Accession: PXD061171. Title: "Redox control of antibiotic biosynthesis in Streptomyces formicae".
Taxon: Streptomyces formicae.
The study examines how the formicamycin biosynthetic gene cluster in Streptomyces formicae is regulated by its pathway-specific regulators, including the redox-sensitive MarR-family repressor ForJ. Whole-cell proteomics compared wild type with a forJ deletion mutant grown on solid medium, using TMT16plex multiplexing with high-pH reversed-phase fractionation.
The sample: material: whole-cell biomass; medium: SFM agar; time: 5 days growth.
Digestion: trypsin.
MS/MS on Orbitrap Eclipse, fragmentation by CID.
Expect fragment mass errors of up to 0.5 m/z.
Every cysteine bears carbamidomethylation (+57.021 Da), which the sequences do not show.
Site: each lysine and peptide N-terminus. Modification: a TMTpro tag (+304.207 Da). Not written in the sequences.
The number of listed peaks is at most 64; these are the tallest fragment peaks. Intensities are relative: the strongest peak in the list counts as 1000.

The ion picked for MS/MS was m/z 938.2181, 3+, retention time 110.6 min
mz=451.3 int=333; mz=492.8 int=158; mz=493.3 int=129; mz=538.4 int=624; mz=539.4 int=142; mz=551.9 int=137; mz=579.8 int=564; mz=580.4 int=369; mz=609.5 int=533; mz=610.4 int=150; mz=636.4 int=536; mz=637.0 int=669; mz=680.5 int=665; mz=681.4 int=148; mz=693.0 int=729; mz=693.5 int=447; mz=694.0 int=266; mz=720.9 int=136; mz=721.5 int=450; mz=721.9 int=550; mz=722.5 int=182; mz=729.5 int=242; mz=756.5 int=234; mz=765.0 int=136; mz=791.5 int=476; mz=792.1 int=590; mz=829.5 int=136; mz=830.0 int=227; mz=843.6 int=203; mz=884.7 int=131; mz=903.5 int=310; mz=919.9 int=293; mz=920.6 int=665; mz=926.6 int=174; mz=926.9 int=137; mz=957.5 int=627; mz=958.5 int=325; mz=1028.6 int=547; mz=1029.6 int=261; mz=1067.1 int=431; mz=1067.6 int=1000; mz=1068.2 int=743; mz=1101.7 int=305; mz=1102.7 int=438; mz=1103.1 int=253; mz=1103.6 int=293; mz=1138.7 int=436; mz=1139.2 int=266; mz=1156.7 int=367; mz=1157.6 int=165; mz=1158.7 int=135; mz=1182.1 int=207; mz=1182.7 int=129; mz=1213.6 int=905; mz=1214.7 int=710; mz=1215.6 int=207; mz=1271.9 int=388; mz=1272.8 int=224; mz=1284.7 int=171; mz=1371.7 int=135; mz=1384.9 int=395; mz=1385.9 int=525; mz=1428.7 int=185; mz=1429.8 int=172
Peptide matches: {"VVLISSVVGLLGSAGQANYAASK": "98%"}
Modifications: only the fixed ones | Calculated monoisotopic mass: 2811.6355 Da | Intensity explained: 58% | Backbone bonds with an ion: 16 of 22 | Source protein: 3-oxoacyl-[acyl-carrier-protein] reductase (KY5_1720c, A0A291Q5D0) | Observed mass: 2811.632 Da | Order not fixed by the main ion series: V1-I4, G9-L10
Ions assigned:
451.3,y1
538.4,y2
539.4,y2 iso1
609.5,y3
610.4,y3 iso1
680.5,y4
681.4,y4 iso1
693.0,b11^2
721.9,b12^2
729.5,b4
765.0,b13^2
791.5,b14-18^2
829.5,b15^2
843.6,y5
903.5,b6
957.5,y6
958.5,y6 iso1
1028.6,y7
1029.6,y7 iso1
1067.6,b19^2
1101.7,b8
1102.7,b20^2
1138.7,b21^2 or y8-18
1156.7,y8
1157.6,y8 iso1
1182.1,b22^2
1213.6,y9
1214.7,y9 iso1
1271.9,b10
1272.8,b10 iso1
1284.7,y10
1371.7,y11
1384.9,b11
1428.7,y12
1429.8,y12 iso1